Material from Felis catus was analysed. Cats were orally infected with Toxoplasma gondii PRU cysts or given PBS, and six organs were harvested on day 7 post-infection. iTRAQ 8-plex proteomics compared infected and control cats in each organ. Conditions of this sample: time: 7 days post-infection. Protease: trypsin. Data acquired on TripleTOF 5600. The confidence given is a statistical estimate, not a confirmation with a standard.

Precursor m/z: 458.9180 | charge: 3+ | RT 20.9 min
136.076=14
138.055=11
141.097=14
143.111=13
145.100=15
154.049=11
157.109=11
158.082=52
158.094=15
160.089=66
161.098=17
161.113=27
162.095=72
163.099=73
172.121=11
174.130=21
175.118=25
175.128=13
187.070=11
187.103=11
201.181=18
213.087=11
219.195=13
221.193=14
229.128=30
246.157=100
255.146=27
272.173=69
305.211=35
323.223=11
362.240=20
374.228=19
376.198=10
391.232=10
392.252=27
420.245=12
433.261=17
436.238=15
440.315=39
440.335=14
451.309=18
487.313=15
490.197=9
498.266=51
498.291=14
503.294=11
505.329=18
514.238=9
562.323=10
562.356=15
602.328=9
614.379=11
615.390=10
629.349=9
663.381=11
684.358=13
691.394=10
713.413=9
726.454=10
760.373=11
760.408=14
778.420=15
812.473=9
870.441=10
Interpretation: [iTRAQ8plex]-SIGESVPEPR
Probability: 0.99
Not ruled out: none in contention
Theoretical neutral mass: 1373.7457 Da | Precursor mass error: -9.9 ppm | Matched intensity: 28% | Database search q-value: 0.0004
Explained peaks: y2 (272.173); y4 (498.266); intact tag (305.211); b1 (392.252); y2-NH3 (255.146); y1 (175.118); b2 (505.329); y1-NH3 (158.094); b2-H2O (487.313); b3 (562.356); b5 (778.420); b5-H2O (760.408); y6 (684.358); y1-H2O (157.109); b4 (691.394); y8 (870.441)